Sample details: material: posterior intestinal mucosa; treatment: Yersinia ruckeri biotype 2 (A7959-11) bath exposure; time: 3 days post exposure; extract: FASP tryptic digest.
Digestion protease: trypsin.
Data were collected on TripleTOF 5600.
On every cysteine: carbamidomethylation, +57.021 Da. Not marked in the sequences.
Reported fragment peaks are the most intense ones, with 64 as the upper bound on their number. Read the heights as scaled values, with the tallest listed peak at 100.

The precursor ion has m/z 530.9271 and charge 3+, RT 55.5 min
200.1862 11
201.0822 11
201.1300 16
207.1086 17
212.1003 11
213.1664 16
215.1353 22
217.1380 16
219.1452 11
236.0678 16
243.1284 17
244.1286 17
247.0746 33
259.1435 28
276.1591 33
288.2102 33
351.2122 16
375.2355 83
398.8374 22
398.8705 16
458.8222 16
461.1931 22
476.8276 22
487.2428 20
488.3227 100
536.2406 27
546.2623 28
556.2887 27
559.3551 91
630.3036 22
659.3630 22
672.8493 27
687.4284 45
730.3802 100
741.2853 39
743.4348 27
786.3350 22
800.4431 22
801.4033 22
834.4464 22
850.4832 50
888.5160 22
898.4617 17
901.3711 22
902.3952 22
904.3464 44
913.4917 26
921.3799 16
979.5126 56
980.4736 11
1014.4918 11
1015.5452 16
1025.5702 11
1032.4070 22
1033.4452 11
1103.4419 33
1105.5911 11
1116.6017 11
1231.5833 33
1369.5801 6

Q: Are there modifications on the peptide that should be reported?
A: None to report.

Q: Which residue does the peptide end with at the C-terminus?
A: R, that is, arginine.

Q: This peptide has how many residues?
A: 13 residues in total.

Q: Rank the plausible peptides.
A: MDIDHEYQALVTR
Certainty: near certain, 99%

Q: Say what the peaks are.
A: 247.0746: b2, 259.1435: y2-NH3, 375.2355: y3, 487.2428: y12(3+), 488.3227: y4, 559.3551: y5, 672.8493: y11(2+), 741.2853: b6, 850.4832: y7, 904.3464: b7, 979.5126: y8, 1032.4070: b8, 1103.4419: b9, 1231.5833: y10